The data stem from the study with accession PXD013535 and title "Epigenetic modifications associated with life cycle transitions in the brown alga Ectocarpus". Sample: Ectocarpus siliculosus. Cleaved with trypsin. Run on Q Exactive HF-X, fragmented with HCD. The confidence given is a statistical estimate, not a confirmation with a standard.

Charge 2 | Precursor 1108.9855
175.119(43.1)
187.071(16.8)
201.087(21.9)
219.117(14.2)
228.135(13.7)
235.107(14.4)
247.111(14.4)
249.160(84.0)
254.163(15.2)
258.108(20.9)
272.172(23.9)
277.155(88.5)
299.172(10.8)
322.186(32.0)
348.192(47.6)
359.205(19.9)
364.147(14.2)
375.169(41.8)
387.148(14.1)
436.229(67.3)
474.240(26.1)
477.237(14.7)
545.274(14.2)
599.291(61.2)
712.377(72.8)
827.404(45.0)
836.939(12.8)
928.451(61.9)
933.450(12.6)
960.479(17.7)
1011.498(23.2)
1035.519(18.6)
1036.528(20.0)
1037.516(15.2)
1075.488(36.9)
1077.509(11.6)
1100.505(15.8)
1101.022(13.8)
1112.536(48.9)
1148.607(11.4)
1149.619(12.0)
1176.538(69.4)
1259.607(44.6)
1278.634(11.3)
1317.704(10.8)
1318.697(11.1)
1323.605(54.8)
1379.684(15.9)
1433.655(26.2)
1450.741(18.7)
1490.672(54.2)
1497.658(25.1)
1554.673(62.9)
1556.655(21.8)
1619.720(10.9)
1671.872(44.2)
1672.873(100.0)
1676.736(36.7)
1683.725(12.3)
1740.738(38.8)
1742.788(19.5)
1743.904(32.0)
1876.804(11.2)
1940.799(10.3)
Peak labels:
- 277.16: b2
- 249.16: a2
- 712.38: y5
- 1176.54: y9
- 436.23: y3
- 1554.67: y12
- 928.45: y7
- 599.29: y4
- 1323.61: y10
- 1490.67: y12-CH4SO
- 1112.54: y9-CH4SO
- 348.19: b3
- 827.40: y6
- 1259.61: y10-CH4SO
- 175.12: y1
- 1740.74: y14
- 1075.49: y8
- 1676.74: y14-CH4SO
- 322.19: y2
- 1433.66: y11-CH4SO
- 1497.66: y11
- 201.09: internal-AE
- 258.11: internal-AEG
- 187.07: internal-EG
- 477.24: b4
- 235.11: internal-YA
- 387.15: internal-AEGE
- 1683.73: y13
- 1619.72: y13-CH4SO
- 1940.80: y16
Top candidate: LYAEGEGC[Propionamide]FTM[Oxidation]TDLYNFR (confidence 90%)
Explained intensity: 64%
Bonds covered: 16 of 17
Protein: Mannuronan C-5-epimerase 4 (MEP4, D8LC73)
Position in protein: 442-459
Observed mass: 2215.956 Da
Order taken from the database: L1-Y2